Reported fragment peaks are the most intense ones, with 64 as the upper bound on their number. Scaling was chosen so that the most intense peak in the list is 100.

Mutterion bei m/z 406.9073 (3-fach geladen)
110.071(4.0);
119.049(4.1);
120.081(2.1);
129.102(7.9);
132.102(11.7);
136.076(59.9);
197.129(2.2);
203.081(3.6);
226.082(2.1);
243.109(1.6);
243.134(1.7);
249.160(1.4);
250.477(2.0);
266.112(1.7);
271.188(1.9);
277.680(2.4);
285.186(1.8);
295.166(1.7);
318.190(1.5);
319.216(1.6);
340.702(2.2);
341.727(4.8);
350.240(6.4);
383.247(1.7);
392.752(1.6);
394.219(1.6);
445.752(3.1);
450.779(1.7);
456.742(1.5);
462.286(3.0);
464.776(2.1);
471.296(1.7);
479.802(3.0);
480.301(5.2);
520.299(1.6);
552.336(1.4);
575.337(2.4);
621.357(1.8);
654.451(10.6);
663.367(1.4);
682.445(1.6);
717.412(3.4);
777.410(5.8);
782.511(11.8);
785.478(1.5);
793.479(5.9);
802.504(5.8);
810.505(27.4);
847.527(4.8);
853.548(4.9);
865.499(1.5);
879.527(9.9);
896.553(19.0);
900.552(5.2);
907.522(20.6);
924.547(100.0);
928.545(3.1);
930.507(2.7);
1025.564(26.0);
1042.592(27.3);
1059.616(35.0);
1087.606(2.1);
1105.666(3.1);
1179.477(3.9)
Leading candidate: RRKQLQNYL, probability 99%
Elemental formula: C53H91N19O14 | Precursor mass error: +0.6 ppm | Backbone bonds with an ion: 5 of 8 | Source protein: Sorting nexin-29 (SNX29, Q8TEQ0) | Protein's organism: Homo sapiens | Neutral mass: 1217.700 Da
Ion assignments:
132.102: y1
136.076: immonium Y
243.109: int QN
285.186: b4 2+
295.166: y2
341.727: b5 2+
552.336: b4-NH3
654.451: a5
682.445: b5
782.511: a6
793.479: b6-NH3
810.505: b6
896.553: a7
907.522: b7-NH3
924.547: b7
1059.616: a8
1087.606: b8

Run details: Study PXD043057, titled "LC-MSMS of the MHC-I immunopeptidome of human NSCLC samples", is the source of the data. Source species: Homo sapiens. The sample: material: lung tumor tissue; clinical group: non-small cell lung carcinoma; extract: MHC class I immunoprecipitation (W6/32), eluted peptides. Keep in mind that nobody digested this sample with a protease before measuring it. Analysis was carried out on orbitrap.